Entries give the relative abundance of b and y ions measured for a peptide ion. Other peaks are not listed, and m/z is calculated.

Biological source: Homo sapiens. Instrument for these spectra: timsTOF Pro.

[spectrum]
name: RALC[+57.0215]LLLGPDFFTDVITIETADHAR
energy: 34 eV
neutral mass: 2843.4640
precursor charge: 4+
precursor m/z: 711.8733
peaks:
307.676 <476>[b5 2+] 498.242 <214>[y4] 501.260 <396>[b4] 507.254 <317>[y9 2+] 569.279 <246>[y5] 613.330 <182>[y11 2+] 614.344 <999>[b5] 670.327 <317>[y6] 702.379 <214>[b12 2+] 727.428 <373>[b6]
794.902 <301>[y14 2+] 799.369 <166>[y7] 840.512 <198>[b7] 868.436 <349>[y15 2+] 897.534 <79>[b8] 912.453 <380>[y8] 925.950 <79>[y16 2+] 1013.501 <79>[y9] 1340.680 <198>[y12]

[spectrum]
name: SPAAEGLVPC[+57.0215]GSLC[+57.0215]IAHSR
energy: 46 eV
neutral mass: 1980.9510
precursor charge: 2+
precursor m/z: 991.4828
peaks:
256.129 <550>[b3] 262.151 <485>[y2] 327.166 <391>[b4] 399.210 <297>[y3] 456.209 <442>[b5] 470.247 <174>[y4] 513.230 <427>[b6] 583.331 <94>[y5] 626.314 <420>[b7] 725.383 <999>[b8]
743.362 <340>[y6] 943.478 <195>[y8] 982.466 <319>[b10] 1000.499 <72>[y9] 1039.488 <275>[b11] 1160.530 <485>[y10] 1257.583 <376>[y11] 1356.651 <333>[y12]

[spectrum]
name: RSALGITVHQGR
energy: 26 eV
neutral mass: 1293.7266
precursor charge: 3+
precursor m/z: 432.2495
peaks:
232.140 <263>[y2] 249.133 <698>[y4 2+] 298.667 <198>[y5 2+] 315.178 <228>[b3] 349.191 <99>[y6 2+] 350.211 <319>[b7 2+] 360.199 <508>[y3] 428.262 <379>[b4] 434.243 <271>[y8 2+] 485.283 <999>[b5]
497.258 <672>[y4] 532.304 <108>[b10 2+] 596.326 <284>[y5] 598.367 <301>[b6] 697.374 <142>[y6] 699.415 <297>[b7] 798.483 <43>[b8] 810.458 <121>[y7] 867.480 <108>[y8]

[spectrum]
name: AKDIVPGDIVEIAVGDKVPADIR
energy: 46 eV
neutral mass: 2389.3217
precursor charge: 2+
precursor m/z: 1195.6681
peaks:
288.203 <999>[y2] 428.250 <131>[b4] 527.319 <274>[b5] 571.320 <642>[y5] 624.372 <488>[b6] 670.388 <464>[y6] 796.420 <131>[b8] 798.483 <262>[y7] 970.532 <155>[y9] 1008.572 <963>[b10]
1069.600 <690>[y10]

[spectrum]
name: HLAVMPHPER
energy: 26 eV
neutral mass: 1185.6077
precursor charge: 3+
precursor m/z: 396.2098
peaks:
251.150 <390>[b2] 269.640 <358>[y4 2+] 304.162 <175>[y2] 318.167 <269>[y5 2+] 322.187 <350>[b3] 401.214 <900>[y3] 421.256 <999>[b4] 433.221 <58>[y7 2+] 538.273 <269>[y4] 552.296 <188>[b5]
635.326 <354>[y5] 766.366 <287>[y6] 865.435 <116>[y7] 936.472 <45>[y8]

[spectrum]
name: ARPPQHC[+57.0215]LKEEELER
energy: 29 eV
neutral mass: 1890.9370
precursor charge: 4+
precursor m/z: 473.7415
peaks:
228.146 <483>[b2] 304.162 <838>[y2] 325.198 <432>[b3] 344.188 <254>[b6 2+] 417.246 <838>[y3] 424.203 <957>[b7 2+] 466.738 <694>[y7 2+] 480.745 <610>[b8 2+] 523.280 <229>[y8 2+] 546.288 <999>[y4]
550.310 <703>[b5] 603.295 <542>[y9 2+] 609.314 <356>[b10 2+] 671.825 <542>[y10 2+] 675.331 <517>[y5] 687.369 <381>[b6] 794.899 <178>[b13 2+] 804.373 <474>[y6] 847.399 <85>[b7] 859.420 <313>[b14 2+]
932.468 <466>[y7] 960.483 <93>[b8] 1045.552 <296>[y8] 1205.583 <93>[y9]

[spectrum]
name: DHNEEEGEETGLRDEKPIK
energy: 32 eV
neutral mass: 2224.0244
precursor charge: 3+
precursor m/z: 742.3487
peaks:
253.093 <999>[b2] 367.136 <394>[b3] 496.179 <324>[b4] 578.838 <310>[y10 2+] 614.387 <338>[y5] 643.359 <338>[y11 2+] 754.264 <324>[b6] 865.434 <380>[y15 2+] 870.851 <197>[b15 2+] 929.955 <619>[y16 2+]
986.977 <338>[y17 2+]

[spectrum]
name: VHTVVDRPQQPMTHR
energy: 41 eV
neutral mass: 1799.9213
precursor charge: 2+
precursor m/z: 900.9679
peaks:
237.135 <999>[b2] 312.178 <184>[y2] 338.182 <753>[b3] 437.251 <184>[b4] 651.346 <876>[b6] 769.377 <369>[y6] 807.447 <768>[b7] 994.489 <338>[y8]

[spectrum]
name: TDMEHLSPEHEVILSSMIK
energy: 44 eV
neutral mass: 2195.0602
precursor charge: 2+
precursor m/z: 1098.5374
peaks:
478.269 <548>[y4] 614.224 <161>[b5] 678.385 <999>[y6] 727.308 <532>[b6] 791.470 <161>[y7] 814.340 <709>[b7] 1040.435 <210>[b9]

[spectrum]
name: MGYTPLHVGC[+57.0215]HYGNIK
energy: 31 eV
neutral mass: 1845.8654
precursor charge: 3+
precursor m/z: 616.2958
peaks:
431.261 <340>[y4] 446.211 <427>[y7 2+] 697.854 <311>[y12 2+] 731.383 <159>[y6] 748.377 <181>[y13 2+] 794.345 <731>[b14 2+] 858.420 <999>[y15 2+] 899.444 <72>[b8] 948.436 <528>[y8] 1184.563 <333>[y10]

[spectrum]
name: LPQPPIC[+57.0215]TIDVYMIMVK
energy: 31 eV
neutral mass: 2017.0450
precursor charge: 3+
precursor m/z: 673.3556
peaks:
246.181 <580>[y2] 339.203 <379>[b3] 377.222 <637>[y3] 392.708 <258>[y6 2+] 436.255 <274>[b4] 490.306 <475>[y4] 533.308 <459>[b5] 621.346 <451>[y5] 646.392 <999>[b6] 784.410 <290>[y6]
806.423 <540>[b7] 840.432 <89>[y14 2+] 883.478 <201>[y7] 904.461 <475>[y15 2+] 907.471 <411>[b8] 998.505 <491>[y8] 1020.555 <242>[b9] 1111.589 <105>[y9] 1135.582 <81>[b10]

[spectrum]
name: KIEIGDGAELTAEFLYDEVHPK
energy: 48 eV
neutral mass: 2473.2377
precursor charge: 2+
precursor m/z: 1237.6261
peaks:
371.229 <208>[b3] 381.224 <437>[y3] 480.293 <833>[y4] 609.336 <999>[y5] 656.361 <728>[b6] 724.362 <229>[y6] 784.420 <562>[b8] 887.426 <208>[y7] 913.463 <895>[b9] 1026.547 <479>[b10]
1276.621 <541>[y10] 1448.706 <208>[y12]